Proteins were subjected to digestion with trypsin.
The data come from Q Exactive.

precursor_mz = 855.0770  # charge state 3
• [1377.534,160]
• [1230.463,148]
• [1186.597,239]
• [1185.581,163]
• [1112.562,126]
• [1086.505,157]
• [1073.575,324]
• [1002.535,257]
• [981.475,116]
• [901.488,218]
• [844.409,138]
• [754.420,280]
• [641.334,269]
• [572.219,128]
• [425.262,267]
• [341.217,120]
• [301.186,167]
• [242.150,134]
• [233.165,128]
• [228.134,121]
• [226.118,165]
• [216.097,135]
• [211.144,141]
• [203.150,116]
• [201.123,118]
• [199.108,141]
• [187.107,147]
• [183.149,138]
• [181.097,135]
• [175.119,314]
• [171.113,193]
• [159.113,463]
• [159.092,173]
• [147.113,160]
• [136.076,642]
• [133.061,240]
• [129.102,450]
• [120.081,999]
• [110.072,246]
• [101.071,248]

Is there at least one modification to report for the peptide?
None.

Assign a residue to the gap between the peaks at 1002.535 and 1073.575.
Taking the difference yields 71.040, in agreement with alanine (A), residue mass 71.037.

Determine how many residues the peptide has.
The peptide is 21 residues long.

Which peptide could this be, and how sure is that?
SQEGYDHSYYFIATFITDHIR
Reliability: highly likely

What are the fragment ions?
Q immonium at 101.071 | H immonium at 110.072 | F immonium at 120.081 | Y immonium at 136.076 | y1 at 175.119 | b2 at 216.097 | y3 at 425.262 | y5 at 641.334 | y6 at 754.420 | y7 at 901.488 | y8 at 1002.535 | y9 at 1073.575 | b10 at 1230.463 | b11 at 1377.534

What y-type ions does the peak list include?
y1, y3, y5, y6, y7, y8 and y9.

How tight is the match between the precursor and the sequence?
Calculation gives m/z 855.0678, hence an error of +10.8 ppm.

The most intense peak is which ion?
The ion observed at m/z 120.081 is F immonium. It represents the immonium ion of phenylalanine.

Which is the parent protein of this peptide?
S-formylglutathione hydrolase (ESD, Q9GJT2), residues 254 to 274; the same sequence is also encoded elsewhere (other genes: 4).